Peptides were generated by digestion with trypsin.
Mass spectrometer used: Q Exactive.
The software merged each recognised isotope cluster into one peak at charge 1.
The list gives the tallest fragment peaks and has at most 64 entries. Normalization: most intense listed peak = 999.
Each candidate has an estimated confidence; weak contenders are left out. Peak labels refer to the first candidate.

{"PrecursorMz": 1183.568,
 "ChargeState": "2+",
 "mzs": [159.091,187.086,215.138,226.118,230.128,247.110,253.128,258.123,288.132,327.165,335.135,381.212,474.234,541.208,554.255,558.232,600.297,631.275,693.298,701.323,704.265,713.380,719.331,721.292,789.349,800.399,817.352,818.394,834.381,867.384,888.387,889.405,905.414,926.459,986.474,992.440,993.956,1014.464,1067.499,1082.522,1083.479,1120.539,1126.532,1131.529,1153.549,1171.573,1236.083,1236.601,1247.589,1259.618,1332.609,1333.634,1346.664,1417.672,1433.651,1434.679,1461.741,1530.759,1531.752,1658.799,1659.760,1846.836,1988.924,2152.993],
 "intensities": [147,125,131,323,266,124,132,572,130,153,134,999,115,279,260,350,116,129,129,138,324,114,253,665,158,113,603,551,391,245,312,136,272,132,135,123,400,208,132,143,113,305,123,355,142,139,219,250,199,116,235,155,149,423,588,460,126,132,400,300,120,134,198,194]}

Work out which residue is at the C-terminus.
Proline, symbol P.

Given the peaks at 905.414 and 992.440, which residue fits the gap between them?
A gap of 87.026 fits serine (S), residue mass 87.032.

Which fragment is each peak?
  159.09 Imm-W
  215.14 y2
  226.12 internal PQ
  230.13 a2
  258.12 b2
  327.17 internal TPQ
  335.14 internal GNY
  541.21 b5-NH3
  558.23 b5
  600.30 b11-H2O 2+
  693.30 a6
  704.27 b6-NH3
  721.29 b6
  817.35 b7-NH3
  818.39 y8-H2O
  834.38 b7
  888.39 b8-NH3
  905.41 b8
  992.44 b9
  993.96 b19-H2O 2+
  1067.50 b20-H2O 2+
  1120.54 b10
  1131.53 y11-H2O
  1332.61 b12
  1433.65 b13
  1461.74 y14
  1658.80 b15
  1846.84 b17

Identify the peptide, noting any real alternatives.
AWEGNYLASKPDTPQTSGTFVP
Estimated probability: 99%

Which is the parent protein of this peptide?
Unconventional myosin-Id (MYO1D, O94832), residues 822 to 843.

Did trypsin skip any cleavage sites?
Count: 0.